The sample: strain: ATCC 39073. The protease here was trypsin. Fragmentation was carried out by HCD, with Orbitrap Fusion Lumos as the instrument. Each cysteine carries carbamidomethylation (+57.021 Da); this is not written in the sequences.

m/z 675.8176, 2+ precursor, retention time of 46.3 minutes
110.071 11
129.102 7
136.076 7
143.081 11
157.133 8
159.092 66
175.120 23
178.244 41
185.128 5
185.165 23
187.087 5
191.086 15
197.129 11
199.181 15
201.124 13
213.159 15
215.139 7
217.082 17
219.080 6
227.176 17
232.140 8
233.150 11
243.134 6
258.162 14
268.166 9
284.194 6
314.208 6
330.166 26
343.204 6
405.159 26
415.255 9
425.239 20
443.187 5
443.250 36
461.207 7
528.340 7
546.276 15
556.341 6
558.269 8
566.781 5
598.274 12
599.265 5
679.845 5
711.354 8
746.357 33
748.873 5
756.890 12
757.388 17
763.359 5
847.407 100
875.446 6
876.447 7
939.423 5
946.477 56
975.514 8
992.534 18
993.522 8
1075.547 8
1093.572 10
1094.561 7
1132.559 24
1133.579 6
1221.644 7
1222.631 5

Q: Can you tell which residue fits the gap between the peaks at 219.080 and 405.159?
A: The two peaks differ by 186.079; this matches tryptophan (W), residue mass 186.079.

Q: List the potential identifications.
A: {"SMWVTAEYAHR": "almost certain, 99%"}

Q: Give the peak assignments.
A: 110.07 [immonium H] | 136.08 [immonium Y] | 159.09 [immonium W] | 175.12 [y_1] | 191.09 [a_2] | 201.12 [int(VT)] | 219.08 [b_2] | 405.16 [b_3] | 546.28 [y_4] | 558.27 [y_9-NH3^2] | 566.78 [y_9^2] | 746.36 [y_6] | 847.41 [y_7] | 946.48 [y_8] | 1132.56 [y_9]

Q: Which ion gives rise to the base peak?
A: It is y_7 at m/z 847.407: the last 7 residues (TAEYAHR), charge 1+.

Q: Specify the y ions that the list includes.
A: y1, y4, y6, y7, y8 and y9.

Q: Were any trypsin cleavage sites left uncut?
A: Count: 0.